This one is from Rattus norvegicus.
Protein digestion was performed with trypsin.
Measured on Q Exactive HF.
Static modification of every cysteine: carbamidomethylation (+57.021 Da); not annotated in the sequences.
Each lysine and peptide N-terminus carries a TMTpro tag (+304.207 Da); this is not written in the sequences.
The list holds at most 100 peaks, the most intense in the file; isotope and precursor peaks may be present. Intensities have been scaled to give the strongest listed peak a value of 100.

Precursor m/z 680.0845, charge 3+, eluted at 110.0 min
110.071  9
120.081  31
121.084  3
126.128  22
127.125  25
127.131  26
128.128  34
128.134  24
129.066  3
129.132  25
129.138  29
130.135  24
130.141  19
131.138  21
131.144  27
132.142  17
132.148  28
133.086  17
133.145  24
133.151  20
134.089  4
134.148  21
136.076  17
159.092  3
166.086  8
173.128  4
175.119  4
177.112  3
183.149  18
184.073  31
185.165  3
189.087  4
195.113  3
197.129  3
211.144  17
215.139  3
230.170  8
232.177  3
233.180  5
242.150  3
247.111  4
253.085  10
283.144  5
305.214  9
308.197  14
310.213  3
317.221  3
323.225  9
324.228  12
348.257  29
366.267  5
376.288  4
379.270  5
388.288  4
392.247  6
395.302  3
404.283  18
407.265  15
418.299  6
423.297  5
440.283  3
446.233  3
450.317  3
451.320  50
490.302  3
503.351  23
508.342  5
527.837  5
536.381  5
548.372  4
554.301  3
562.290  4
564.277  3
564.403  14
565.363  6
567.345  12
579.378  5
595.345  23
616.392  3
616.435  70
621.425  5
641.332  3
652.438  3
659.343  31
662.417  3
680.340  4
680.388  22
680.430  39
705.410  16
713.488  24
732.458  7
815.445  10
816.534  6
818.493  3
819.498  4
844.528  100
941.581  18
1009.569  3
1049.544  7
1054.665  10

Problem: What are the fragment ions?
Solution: 253.085 y2, 562.290 y5, 659.343 y6, 404.283 b1, 503.351 b2, 616.435 b3, 713.488 b4, 844.528 b5, 941.581 b6, 1054.665 b7, 189.087 y2-64, 595.345 y6-64, 641.332 y6-18, 376.288 a1, 816.534 a5, 308.197 internal-LPP, 310.213 internal-VLP, 324.228 internal-PIL, 407.265 internal-VLPP, 423.297 internal-PILV, 536.381 internal-PILVL, 554.301 internal-PPIVM[Oxidation], 305.214 tag ion, 126.128 reporter, 127.125 reporter, 127.131 reporter, 128.128 reporter, 128.134 reporter, 129.132 reporter, 129.138 reporter, 130.135 reporter, 130.141 reporter, 131.138 reporter, 131.144 reporter, 132.142 reporter, 132.148 reporter, 133.145 reporter, 133.151 reporter, 134.148 reporter

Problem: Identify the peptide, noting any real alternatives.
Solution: {"VVLPMPILVLPPIVM[Oxidation]S": "99%"}